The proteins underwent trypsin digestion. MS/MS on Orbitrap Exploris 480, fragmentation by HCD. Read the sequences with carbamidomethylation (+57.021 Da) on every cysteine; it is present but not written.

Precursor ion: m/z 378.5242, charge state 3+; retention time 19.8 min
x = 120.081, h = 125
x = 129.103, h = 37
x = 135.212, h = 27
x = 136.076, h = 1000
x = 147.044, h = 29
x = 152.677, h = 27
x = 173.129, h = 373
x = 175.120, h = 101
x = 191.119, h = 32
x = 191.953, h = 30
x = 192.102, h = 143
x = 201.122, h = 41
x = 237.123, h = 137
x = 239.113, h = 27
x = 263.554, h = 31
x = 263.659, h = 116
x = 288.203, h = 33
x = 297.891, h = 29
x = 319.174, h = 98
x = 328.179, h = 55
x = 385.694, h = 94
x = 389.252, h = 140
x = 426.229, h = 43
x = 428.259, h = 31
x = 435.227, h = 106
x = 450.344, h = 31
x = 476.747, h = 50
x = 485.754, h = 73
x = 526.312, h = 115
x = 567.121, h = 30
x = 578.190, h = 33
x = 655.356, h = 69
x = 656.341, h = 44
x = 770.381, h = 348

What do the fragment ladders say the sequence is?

With a charge of 3+, the precursor at m/z 378.5242 amounts to 1132.551 Da as a neutral molecule.

Here is the y series, read from the C-terminus and starting from water plus a proton (19.018):
y1 175.120: +156.102 = R
y2 288.203: +113.083 = L/I
y3 389.252: +101.049 = T
y4 526.312: +137.060 = H
y5 655.356: +129.044 = E
y6 770.381: +115.025 = D
Taking the last y ion from MH+ leaves 363.18 = a stretch of undetermined residues

These steps get as far as [gap 363.18]DEHTLR, leaving the gaps open. Mass does not tell L from I, so L stands for either.

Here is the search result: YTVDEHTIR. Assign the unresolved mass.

The gap of 363.18 is YTV, calculated 363.179.
Its calculated mass is 1132.551 Da, and the precursor gives 1132.551.

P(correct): 0.99
Assignments:
175.120: y1+
288.203: y2+
389.252: y3+
526.312: y4+
263.659: y4++
655.356: y5+
328.179: y5++
770.381: y6+
385.694: y6++
435.227: y7++
485.754: y8++
319.174: y5-H2O++
476.747: y8-H2O++
237.123: a2+
173.129: int. TV-CO
201.122: int. TV
239.113: int. HT
136.076: immonium Y